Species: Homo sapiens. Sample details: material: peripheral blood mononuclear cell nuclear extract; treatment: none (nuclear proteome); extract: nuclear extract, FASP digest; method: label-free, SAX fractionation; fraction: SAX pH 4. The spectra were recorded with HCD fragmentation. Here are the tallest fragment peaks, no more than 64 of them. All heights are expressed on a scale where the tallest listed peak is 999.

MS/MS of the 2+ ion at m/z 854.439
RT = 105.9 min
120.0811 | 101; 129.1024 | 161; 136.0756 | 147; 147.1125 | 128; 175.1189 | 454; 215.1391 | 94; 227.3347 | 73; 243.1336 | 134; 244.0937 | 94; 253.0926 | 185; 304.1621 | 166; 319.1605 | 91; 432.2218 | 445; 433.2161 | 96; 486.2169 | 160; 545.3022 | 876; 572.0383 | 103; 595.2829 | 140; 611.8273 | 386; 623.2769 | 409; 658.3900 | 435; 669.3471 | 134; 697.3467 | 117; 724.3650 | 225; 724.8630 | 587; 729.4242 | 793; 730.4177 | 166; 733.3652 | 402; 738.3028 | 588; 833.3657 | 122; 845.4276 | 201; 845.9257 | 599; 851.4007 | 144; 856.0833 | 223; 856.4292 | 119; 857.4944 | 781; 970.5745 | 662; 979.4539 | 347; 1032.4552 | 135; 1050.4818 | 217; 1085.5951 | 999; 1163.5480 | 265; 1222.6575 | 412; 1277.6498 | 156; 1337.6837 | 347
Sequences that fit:
- LEQDHDLQAILQER | 0.99
Monoisotopic mass: 1706.8588 Da; Protein: ATP-dependent RNA helicase A (DHX9, Q08211); Position in protein: 372-385; Protein's organism: Homo sapiens; Stretches of unproven order: L1-E2
Assignments:
120.0811 | 101 [unknown]; 129.1024 | 161 [unknown]; 136.0756 | 147 [unknown]; 147.1125 | 128 [unknown]; 175.1189 | 454 [y1]; 215.1391 | 94 [a2]; 227.3347 | 73 [unknown]; 243.1336 | 134 [b2]; 244.0937 | 94 [int. QD]; 253.0926 | 185 [int. DH]; 304.1621 | 166 [y2]; 319.1605 | 91 [unknown]; 432.2218 | 445 [y3]; 433.2161 | 96 [unknown]; 486.2169 | 160 [b4]; 545.3022 | 876 [y4]; 572.0383 | 103 [unknown]; 595.2829 | 140 [a5]; 611.8273 | 386 [y10^2]; 623.2769 | 409 [b5]; 658.3900 | 435 [y5]; 669.3471 | 134 [y11^2]; 697.3467 | 117 [unknown]; 724.3650 | 225 [y12-H2O^2]; 724.8630 | 587 [y12-NH3^2]; 729.4242 | 793 [y6]; 730.4177 | 166 [unknown]; 733.3652 | 402 [y12^2]; 738.3028 | 588 [b6]; 833.3657 | 122 [b7-H2O]; 845.4276 | 201 [p-H2O^2]; 845.9257 | 599 [p-NH3^2]; 851.4007 | 144 [b7]; 856.0833 | 223 [unknown]; 856.4292 | 119 [unknown]; 857.4944 | 781 [y7]; 970.5745 | 662 [y8]; 979.4539 | 347 [b8]; 1032.4552 | 135 [b9-H2O]; 1050.4818 | 217 [b9]; 1085.5951 | 999 [y9]; 1163.5480 | 265 [b10]; 1222.6575 | 412 [y10]; 1277.6498 | 156 [unknown]; 1337.6837 | 347 [y11]